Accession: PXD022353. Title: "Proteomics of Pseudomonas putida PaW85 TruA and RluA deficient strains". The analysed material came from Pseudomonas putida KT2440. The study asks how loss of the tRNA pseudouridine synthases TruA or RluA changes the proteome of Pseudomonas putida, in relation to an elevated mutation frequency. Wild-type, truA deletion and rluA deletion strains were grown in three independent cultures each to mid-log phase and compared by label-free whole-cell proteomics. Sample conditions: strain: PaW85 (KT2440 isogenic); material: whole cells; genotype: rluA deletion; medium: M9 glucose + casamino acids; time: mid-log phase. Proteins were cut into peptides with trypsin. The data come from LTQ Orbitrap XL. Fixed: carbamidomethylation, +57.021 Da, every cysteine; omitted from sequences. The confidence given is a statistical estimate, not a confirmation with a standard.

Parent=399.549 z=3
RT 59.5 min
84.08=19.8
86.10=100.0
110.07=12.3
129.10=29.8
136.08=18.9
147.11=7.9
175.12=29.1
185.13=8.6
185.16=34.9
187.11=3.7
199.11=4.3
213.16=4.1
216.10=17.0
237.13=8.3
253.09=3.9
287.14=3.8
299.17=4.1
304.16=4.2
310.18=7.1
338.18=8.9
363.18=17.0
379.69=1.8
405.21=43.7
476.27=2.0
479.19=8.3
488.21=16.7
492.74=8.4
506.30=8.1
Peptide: LVPEHDPVYK, probability 50%; IVPEHDPVYK, probability 50%
Mass alone cannot separate the I and L versions.
Interpreted peaks (top candidate): 147.11 = y1, 310.18 = y2, 506.30 = y4, 379.69 = y6++, 492.74 = y8++, 213.16 = b2, 129.10 = y1-H2O, 185.16 = a2, 253.09 = int. HD, 479.19 = int. PEHD, 84.08 = imm(K-NH3), 86.10 = imm(L/I), 110.07 = imm(H), 136.08 = imm(Y)